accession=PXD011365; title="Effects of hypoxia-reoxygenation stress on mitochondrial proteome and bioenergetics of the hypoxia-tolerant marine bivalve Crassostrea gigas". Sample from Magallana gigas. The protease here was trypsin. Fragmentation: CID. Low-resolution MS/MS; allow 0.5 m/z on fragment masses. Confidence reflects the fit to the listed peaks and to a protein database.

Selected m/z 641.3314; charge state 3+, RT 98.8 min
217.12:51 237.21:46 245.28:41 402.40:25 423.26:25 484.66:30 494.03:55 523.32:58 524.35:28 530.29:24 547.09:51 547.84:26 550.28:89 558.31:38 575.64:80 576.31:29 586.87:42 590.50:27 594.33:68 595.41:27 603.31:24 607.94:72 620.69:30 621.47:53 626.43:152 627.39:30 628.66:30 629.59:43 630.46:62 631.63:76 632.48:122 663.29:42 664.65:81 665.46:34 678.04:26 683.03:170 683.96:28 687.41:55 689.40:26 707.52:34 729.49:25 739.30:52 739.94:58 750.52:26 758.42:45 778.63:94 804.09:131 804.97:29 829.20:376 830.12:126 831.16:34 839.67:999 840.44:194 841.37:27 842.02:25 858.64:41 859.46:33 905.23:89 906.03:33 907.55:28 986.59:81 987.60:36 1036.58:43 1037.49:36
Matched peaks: [(550.28, "y5"), (663.29, "y6 +I"), (750.52, "y7 +S"), (626.43, "y11^2+"), (683.03, "y12^2+ +L"), (804.09, "y14^2+ +EL"), (839.67, "y15^2+ +A"), (905.23, "y16^2+ +M"), (558.31, "b5"), (586.87, "b10^2+"), (630.46, "b11^2+ +S"), (217.12, "a2")]
Match: LMAELLTDRESIASNMK
Posterior probability: 0.99
Elemental formula: C80H140N22O28S2
Calculated mass: 1920.9649 Da
Precursor mass error: +3.9 ppm
Intensity explained: 40%
Bonds covered: 8 of 16
Measured neutral mass: 1920.972 Da
Order not fixed by the main ion series: E4-L5, T7-E10, A13-K17